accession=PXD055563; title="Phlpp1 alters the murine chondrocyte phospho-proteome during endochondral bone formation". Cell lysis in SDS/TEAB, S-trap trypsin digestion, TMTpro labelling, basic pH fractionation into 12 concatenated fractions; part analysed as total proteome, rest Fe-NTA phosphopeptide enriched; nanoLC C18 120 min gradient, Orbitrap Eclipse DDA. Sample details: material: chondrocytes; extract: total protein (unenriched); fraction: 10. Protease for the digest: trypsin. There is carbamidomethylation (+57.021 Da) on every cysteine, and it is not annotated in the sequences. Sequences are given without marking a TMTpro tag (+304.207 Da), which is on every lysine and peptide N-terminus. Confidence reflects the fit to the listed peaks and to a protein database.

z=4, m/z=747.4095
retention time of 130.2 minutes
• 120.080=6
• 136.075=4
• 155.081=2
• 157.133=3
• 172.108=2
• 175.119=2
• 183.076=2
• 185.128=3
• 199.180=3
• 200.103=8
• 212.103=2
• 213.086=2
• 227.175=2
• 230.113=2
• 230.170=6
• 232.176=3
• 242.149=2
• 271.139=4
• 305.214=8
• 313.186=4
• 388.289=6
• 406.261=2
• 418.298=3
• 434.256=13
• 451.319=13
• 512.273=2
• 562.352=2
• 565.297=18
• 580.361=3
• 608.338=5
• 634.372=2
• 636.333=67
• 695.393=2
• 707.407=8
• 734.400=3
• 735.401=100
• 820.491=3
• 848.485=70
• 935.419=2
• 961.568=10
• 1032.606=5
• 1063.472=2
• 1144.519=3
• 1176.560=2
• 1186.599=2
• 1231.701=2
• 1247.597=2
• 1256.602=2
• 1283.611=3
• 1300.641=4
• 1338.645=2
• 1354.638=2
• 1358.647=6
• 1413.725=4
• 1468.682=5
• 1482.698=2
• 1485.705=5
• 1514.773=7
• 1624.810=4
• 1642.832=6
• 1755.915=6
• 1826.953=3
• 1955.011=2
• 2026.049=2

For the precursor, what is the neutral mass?
Mass (neutral) 2985.609 Da, computed as (m/z − 1.00728) × 4.

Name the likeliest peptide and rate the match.
EMAVLIAQALQTINYGRDDEK [firm]

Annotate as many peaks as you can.
b(4)	735.401
b(5)	848.485
b(3)	636.333
b(2)	565.297
y(1)	451.319
b(1)	434.256
b(6)	961.568
tag ion	305.214
int(AQ)	200.103
a(4)	707.407
y(10)	1514.773
y(12)	1755.915
y(11)	1642.832
b(7)	1032.606
a(3)	608.338
int(AQA)	271.139
Y immonium	136.075
int(IAQ)	313.186
y(8)	1300.641
y(9)	1413.725
y(11)-H2O	1624.810
y(13)	1826.953
y(2)	580.361
a(5)	820.491
int(LI-CO)	199.180
int(IA-CO)	157.133
y(8)-NH3	1283.611
int(IA)	185.128
b(9)	1231.701
int(LI)	227.175
y(3)	695.393
int(LQ)	242.149
y(7)	1186.599
a(1)	406.261
int(AQ-CO)	172.108
int(QT-H2O)	212.103
y(14)	1955.011
y(2)-H2O	562.352
y(15)	2026.049
int(QT)	230.113
y(6)++	512.273

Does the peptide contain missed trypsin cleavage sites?
It contains 1, located after R17.